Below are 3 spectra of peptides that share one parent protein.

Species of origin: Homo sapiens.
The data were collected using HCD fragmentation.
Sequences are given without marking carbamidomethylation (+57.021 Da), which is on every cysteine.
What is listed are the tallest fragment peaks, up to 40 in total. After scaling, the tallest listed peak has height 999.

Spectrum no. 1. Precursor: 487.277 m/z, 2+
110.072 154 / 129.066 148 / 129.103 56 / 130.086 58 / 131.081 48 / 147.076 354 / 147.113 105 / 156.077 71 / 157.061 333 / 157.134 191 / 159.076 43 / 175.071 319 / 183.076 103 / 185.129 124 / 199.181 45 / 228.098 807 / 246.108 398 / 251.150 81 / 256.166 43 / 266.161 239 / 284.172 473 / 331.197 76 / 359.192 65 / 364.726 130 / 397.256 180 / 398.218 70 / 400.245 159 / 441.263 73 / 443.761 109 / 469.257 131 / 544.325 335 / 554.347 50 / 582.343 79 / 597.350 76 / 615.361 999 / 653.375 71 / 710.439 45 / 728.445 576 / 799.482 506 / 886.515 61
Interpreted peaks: 147.113: y1, 284.172: y2, 397.256: y3, 544.325: y4, 615.361: y5, 728.445: y6, 364.726: y6²⁺, 799.482: y7, 400.245: y7²⁺, 886.515: y8, 443.761: y8²⁺, 175.071: b2, 246.108: b3, 359.192: b4, 129.103: y1-H2O, 130.086: y1-NH3, 266.161: y2-H2O, 157.061: b2-H2O, 228.098: b3-H2O, 147.076: a2, 331.197: a4, 131.081: internal SA-CO, 157.134: internal AL-CO, 159.076: internal SA, 185.129: internal AL, 251.150: internal LH, 256.166: internal ALA, 398.218: internal FLH, 469.257: internal AFLH, 110.072: immonium H
What it could be:
- SSALAFLHK	almost certain, 99%

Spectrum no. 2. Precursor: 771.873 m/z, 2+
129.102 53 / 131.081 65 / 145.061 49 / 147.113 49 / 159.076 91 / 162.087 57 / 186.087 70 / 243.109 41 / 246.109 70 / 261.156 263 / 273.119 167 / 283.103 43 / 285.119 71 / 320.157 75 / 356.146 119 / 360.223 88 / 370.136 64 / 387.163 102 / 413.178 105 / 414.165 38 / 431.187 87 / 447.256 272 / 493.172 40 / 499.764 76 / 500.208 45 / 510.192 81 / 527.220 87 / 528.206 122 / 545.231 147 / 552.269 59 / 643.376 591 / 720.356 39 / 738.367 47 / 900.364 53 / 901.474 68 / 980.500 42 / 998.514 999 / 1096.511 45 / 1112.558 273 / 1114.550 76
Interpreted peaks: 147.113: y1, 261.156: y2, 360.223: y3, 447.256: y4, 643.376: y6, 998.514: y9, 499.764: y9²⁺, 1112.558: y10, 159.076: b2, 246.109: b3, 431.187: b5, 545.231: b6, 900.364: b9, 129.102: y1-H2O, 980.500: y9-H2O, 285.119: b4-H2O, 413.178: b5-H2O, 414.165: b5-NH3, 527.220: b6-H2O, 528.206: b6-NH3, 131.081: a2, 145.061: internal SG, 186.087: internal GQ, 243.109: internal QN, 273.119: internal SGQ, 356.146: internal PEE, 387.163: internal SGQN, 552.269: internal PEEPV
What it could be:
- SASGQNPEEPVSVNK	almost certain, 99%

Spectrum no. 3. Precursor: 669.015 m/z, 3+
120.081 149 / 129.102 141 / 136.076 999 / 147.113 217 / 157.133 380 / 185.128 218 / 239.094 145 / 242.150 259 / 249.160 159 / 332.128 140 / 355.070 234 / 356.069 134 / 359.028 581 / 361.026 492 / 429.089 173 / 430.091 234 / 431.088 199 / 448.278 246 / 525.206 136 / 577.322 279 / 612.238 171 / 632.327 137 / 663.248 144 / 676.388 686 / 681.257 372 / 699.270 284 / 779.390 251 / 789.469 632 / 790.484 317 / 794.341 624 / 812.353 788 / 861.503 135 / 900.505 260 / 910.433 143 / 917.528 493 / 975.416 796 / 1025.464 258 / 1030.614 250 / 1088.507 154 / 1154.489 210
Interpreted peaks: 147.113: y1, 448.278: y4, 577.322: y5, 676.388: y6, 789.469: y7, 917.528: y8, 1030.614: y9, 525.206: b5, 612.238: b6, 699.270: b7, 812.353: b8, 975.416: b9, 1088.507: b10, 779.390: b14²⁺, 129.102: y1-H2O, 900.505: y8-NH3, 681.257: b7-H2O, 794.341: b8-H2O, 242.150: internal LQ, 136.076: immonium Y
What it could be:
- (ac)-SHGSNSSLYLQLVETSLK	almost certain, 99%

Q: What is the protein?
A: Serine/threonine-protein kinase PDIK1L (PDIK1L, Q8N165).

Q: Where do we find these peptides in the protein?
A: SHGSNSSLYLQLVETSLK (85-102), SSALAFLHK (149-157), SASGQNPEEPVSVNK (198-212).

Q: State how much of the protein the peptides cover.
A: 12% coverage, from 42 of 341 residues.